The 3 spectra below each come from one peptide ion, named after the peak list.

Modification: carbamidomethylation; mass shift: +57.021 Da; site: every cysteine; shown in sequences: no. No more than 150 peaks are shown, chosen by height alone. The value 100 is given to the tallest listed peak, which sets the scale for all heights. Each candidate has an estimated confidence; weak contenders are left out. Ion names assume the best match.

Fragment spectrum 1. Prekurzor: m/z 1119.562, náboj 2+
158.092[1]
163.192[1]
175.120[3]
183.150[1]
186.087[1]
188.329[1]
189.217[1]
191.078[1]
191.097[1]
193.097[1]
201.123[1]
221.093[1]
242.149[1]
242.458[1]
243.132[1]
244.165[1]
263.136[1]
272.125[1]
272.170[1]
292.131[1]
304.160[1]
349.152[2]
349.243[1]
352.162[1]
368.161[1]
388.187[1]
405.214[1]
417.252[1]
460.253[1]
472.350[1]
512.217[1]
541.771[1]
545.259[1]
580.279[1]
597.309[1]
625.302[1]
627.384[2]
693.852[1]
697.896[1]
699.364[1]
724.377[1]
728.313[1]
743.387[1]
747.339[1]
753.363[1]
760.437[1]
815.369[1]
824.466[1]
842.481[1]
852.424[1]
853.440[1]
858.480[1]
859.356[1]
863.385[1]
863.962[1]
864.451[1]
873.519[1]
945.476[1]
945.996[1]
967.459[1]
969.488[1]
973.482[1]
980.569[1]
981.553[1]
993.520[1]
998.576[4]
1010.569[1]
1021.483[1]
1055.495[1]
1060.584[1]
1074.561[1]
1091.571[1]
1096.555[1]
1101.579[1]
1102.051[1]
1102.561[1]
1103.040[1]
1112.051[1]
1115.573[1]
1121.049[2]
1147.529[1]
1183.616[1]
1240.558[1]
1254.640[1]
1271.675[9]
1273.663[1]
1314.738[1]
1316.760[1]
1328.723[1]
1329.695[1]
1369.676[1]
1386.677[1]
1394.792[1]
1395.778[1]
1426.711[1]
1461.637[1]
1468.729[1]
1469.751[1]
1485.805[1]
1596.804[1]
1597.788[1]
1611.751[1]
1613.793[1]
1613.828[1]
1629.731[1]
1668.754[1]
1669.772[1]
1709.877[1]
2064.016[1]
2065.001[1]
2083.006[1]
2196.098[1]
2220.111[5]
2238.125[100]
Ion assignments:
2238.125,prec
1271.675,y11
998.576,y8
175.120,y1
627.384,y5
349.152,b3
1369.676,y12-NH3
1611.751,b14
512.217,b4
625.302,b5
1254.640,y11-NH3
2064.016,b18
852.424,b7
1709.877,y15-NH3
1613.828,y14
753.363,b6
967.459,b8
221.093,b2
1596.804,y14-NH3
981.553,y8-NH3
193.097,a2
597.309,a5
743.387,y13 2+
304.160,y2
1240.558,b11
693.852,y12 2+
417.252,y3
863.962,y15 2+
1183.616,y10-NH3
980.569,y8-H2O
158.092,y1-NH3
First choice: GYQYLQVDASDQSRPILER
Assignment confidence: 90%

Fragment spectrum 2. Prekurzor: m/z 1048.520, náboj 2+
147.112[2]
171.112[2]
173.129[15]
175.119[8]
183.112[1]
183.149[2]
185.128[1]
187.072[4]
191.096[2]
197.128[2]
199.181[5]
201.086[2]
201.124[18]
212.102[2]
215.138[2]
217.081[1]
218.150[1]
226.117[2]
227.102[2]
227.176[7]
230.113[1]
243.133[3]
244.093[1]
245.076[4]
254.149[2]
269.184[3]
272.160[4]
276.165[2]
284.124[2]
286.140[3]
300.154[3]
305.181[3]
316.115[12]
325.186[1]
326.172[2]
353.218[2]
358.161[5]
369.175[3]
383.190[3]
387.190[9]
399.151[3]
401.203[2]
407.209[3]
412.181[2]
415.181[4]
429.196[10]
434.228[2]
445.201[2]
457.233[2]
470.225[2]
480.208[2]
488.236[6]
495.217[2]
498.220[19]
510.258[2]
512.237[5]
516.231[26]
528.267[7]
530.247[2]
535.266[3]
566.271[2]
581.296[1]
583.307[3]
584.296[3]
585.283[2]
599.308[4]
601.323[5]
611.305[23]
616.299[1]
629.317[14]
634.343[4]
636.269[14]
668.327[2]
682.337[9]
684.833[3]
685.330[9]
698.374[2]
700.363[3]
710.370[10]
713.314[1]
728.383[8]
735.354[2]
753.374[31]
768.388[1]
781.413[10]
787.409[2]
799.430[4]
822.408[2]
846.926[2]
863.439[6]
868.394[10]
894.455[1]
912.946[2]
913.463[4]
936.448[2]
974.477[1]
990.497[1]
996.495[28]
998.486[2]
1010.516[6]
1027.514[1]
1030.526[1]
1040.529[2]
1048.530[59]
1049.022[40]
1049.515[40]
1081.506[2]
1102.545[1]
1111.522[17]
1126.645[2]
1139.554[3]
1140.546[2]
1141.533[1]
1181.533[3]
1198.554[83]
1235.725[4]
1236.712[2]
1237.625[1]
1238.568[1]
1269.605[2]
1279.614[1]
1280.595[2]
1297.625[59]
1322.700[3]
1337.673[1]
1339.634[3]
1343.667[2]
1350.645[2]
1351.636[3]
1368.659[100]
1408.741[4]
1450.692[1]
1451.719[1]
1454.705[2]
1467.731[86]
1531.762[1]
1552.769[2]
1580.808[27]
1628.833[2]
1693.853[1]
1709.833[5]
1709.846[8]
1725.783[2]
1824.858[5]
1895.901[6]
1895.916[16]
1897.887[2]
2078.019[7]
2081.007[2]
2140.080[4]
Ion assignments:
1368.659,y12
1467.731,y13
1198.554,y10
1297.625,y11
753.374,y6
996.495,y8
1580.808,y14
516.231,b5
611.305,b6-H2O
498.220,b5-H2O
201.124,b2
1111.522,y9
1895.916,y17
173.129,a2
629.317,b6
316.115,int(ADE)
868.394,y7
710.370,b7-H2O
429.196,int(ADEI)
781.413,b8-H2O
387.190,b4
682.337,y5
1709.846,y15
175.119,y1
728.383,b7
488.236,a5
601.323,a6
358.161,int(DEI)
187.072,int(AD)
272.160,b3
245.076,int(DE)
799.430,b8
415.181,int(VADE)
369.175,b4-H2O
535.266,y4
684.833,y12 2+
1181.533,y10-NH3
407.209,y3
1351.636,y12-NH3
243.133,int(EI)
286.140,int(VAD)
276.165,y2
912.946,y16 2+
457.233,int(DEIV)
215.138,int(EI-CO)
1280.595,y11-NH3
735.354,y6-H2O
254.149,b3-H2O
1343.667,b13
846.926,y15-NH3 2+
1350.645,y12-H2O
171.112,int(VA)
217.081,int(DE-CO)
1450.692,y13-NH3
1279.614,y11-H2O
183.112,b2-H2O
First choice: TVADEIVAVSDKDAFQMTR
Assignment confidence: 99%

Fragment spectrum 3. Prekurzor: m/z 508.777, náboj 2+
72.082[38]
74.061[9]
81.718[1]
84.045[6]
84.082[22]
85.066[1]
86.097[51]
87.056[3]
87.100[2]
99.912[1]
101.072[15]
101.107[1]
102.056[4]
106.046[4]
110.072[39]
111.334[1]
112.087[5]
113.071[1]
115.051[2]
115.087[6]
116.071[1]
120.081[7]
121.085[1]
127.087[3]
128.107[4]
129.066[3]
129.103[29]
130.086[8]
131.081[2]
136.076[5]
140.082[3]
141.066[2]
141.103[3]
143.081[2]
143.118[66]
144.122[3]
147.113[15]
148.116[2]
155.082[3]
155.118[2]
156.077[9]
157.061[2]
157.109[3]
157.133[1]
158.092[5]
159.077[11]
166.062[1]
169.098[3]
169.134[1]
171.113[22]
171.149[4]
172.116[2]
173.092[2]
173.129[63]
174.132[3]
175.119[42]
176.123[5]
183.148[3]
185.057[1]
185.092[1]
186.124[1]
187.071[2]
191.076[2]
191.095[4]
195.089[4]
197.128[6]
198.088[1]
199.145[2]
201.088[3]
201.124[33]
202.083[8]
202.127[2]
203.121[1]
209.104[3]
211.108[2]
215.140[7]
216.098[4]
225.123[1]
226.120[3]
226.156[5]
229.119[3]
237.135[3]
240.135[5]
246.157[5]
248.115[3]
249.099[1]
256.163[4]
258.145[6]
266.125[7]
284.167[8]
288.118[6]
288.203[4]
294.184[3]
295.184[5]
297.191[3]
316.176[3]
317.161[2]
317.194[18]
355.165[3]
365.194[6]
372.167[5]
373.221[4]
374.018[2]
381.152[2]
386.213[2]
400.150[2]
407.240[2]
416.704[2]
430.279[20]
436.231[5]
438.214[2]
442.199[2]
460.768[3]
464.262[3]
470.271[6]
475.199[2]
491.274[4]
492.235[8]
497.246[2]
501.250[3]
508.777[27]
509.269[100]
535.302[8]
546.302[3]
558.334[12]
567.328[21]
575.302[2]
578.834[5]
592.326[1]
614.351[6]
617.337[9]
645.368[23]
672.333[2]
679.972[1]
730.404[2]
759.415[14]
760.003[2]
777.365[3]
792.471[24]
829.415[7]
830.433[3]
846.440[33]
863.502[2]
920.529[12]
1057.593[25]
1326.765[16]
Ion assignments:
143.118,a2
86.097,imm L/I
175.119,y1
846.440,y8
508.777,prec 2+
645.368,y6
171.113,b2
430.279,y4
317.194,y3
101.072,imm Q
759.415,y7
558.334,y5
829.415,y8-NH3
84.045,imm Q-NH3
258.145,b3
158.092,y1-NH3
246.157,y2
176.123,y1 M+1
240.135,b3-H2O
112.087,imm R-NH3
144.122,a2 M+1
87.056,imm N
157.109,y1-H2O
355.165,b4-NH3
172.116,b2 M+1
87.100,imm L/I M+1
First choice: GLSNSQIAAR
Assignment confidence: 99%

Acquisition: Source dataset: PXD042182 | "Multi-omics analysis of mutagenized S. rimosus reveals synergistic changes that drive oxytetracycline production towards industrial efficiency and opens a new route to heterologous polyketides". organism=Streptomyces rimosus subsp. rimosus. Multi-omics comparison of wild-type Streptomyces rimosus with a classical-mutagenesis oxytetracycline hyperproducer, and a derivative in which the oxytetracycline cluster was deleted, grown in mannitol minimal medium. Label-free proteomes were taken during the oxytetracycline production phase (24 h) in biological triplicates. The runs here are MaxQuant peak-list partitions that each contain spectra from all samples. Glass-bead lysis in ammonium bicarbonate, trifluoroethanol, DTT/iodoacetamide, trypsin digestion, SepPak cleanup; nanoLC C18 67 min gradient on Q Exactive Plus, data-dependent top 10 HCD; MaxQuant label-free quantification. Peptides were generated by digestion with trypsin. The software merged each recognised isotope cluster into one peak at charge 1.